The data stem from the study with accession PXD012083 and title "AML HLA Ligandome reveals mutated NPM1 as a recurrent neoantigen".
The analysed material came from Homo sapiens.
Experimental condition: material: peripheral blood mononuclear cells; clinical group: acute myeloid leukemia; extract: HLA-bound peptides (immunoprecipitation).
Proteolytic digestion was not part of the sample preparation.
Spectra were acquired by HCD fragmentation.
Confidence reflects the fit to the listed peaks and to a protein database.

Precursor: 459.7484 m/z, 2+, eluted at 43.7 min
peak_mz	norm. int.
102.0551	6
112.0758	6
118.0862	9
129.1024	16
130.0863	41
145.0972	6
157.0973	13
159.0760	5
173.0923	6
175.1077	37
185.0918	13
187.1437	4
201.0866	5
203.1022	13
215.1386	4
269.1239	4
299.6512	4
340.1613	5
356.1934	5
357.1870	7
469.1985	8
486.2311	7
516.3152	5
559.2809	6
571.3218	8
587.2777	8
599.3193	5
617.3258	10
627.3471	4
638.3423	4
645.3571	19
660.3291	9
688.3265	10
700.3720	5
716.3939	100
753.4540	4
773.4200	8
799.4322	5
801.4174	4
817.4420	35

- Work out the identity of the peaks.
  y6 = 716.3939 | a2 = 175.1077 | y7 = 817.4420 | y5 = 645.3571 | b2-H2O = 185.0918 | b2 = 203.1022 | b6 = 688.3265 | y1 = 118.0862 | a6 = 660.3291 | a7 = 773.4200 | internal AER = 357.1870 | internal AERE = 486.2311 | internal TA-CO = 145.0972 | b5 = 559.2809 | imm. E = 102.0551 | internal TA = 173.0923 | internal AE = 201.0866 | y7-H2O = 799.4322 | y4 = 516.3152 | y5-H2O = 627.3471 | b7 = 801.4174

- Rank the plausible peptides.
  TTAEREIV
Confidence: 99%